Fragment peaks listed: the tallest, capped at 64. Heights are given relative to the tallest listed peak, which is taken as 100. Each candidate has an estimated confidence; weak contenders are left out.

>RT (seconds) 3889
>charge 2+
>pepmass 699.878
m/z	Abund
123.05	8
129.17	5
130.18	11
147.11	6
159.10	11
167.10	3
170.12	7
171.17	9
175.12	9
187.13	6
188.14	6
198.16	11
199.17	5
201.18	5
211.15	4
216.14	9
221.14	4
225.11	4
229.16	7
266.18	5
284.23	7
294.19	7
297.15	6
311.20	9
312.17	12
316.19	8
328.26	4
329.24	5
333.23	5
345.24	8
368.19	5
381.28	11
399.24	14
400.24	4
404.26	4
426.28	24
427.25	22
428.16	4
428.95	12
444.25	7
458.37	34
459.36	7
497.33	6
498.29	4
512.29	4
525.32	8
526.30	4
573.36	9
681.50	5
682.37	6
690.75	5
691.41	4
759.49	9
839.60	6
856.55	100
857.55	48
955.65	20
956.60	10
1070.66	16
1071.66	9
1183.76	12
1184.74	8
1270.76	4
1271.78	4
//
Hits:
1. QSLDVPWDIGLR (confidence 99%)
Mods: none; Cleavages seen: 10 of 11; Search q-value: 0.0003; From protein: DUF7759 domain-containing protein (Tb04.3M17.610, Q584J4); Taxon: Trypanosoma brucei
Peak labels:
  856.55 y7
  857.55 y7+i
  458.37 y4
  426.28 b4-H2O
  955.65 y8
  1070.66 y9
  428.95 y7^2
  312.17 b3-NH3
  1183.76 y10
  198.16 b2-H2O
  159.10 imm(W)
  956.60 y8+i
  573.36 y5
  175.12 y1
  759.49 y6
  311.20 b3-H2O
  216.14 b2
  1071.66 y9+i
  345.24 y3
  525.32 b5-H2O
  1184.74 y10+i
  444.25 b4
  459.36 y4+i
  188.14 a2
  839.60 y7-NH3
  329.24 b3
  1270.76 y11
  1271.78 y11+i
  328.26 y3-NH3

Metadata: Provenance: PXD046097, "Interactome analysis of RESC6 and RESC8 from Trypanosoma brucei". Derived from Trypanosoma brucei. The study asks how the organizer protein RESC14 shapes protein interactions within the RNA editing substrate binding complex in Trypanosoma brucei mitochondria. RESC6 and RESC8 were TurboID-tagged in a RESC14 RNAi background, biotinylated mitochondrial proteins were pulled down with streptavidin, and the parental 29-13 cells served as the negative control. Sample conditions: strain: procyclic form 29-13; material: mitochondrial extract; extract: streptavidin pulldown of biotinylated proteins; genotype: RESC6-TurboID, RESC14 RNAi. The proteins were cleaved with trypsin. For these measurements the instrument was Orbitrap Fusion Lumos and fragmentation was done by HCD. Fragment tolerance: 0.5 m/z.